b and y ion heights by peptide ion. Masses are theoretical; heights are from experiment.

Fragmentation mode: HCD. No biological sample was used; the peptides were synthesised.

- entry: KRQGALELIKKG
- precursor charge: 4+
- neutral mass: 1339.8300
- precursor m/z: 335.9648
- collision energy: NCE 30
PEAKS
204.1343  100% (y2)
332.2292  98% (y3)
327.7059  49% (b6²⁺)
445.3133  41% (y4)
392.2272  32% (b7²⁺)
271.1639  19% (b5²⁺)
541.3205  19% (b5)
558.3973  18% (y5)
783.4471  16% (b7)
223.1603  12% (y4²⁺)
654.4045  12% (b6)
400.7657  10% (y7²⁺)
404.9189  9% (y11³⁺)
687.4399  7% (y6)
448.7693  6% (b8²⁺)
285.2033  4% (b2)
344.2236  4% (y6²⁺)
235.6453  3% (b4²⁺)
470.2834  3% (b4)
310.1990  1% (y9³⁺)

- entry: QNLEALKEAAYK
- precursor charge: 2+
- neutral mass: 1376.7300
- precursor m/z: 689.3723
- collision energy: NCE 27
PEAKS
893.5091  100% (y8)
1022.5517  100% (y9)
243.1088  75% (b2)
310.1761  75% (y2)
709.3879  75% (y6)
1135.6357  75% (y10)
147.1128  62% (y1)
822.4720  50% (y7)
356.1928  38% (b3)
452.2504  38% (y4)
568.3215  38% (y10²⁺)
581.2930  38% (y5)
625.3430  38% (y11²⁺)
381.2133  25% (y3)
485.2354  25% (b4)
556.2725  12% (b5)
669.3566  12% (b6)
1068.5684  12% (b10)

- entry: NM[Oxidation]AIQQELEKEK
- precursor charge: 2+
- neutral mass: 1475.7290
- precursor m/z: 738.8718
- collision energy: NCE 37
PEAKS
262.0856  100% (b2)
333.1227  63% (b3)
404.2504  25% (y3)
1031.5367  20% (y8)
533.2930  18% (y4)
646.3770  18% (y5)
1215.6580  18% (y10)
1144.6208  15% (y9)
775.4196  13% (y6)
276.1554  12% (y2)
903.4782  12% (y7)
147.1128  8% (y1)
446.2068  8% (b4)
516.2720  3% (y8²⁺)
572.8140  2% (y9²⁺)
608.3326  2% (y10²⁺)
574.2654  1% (b5)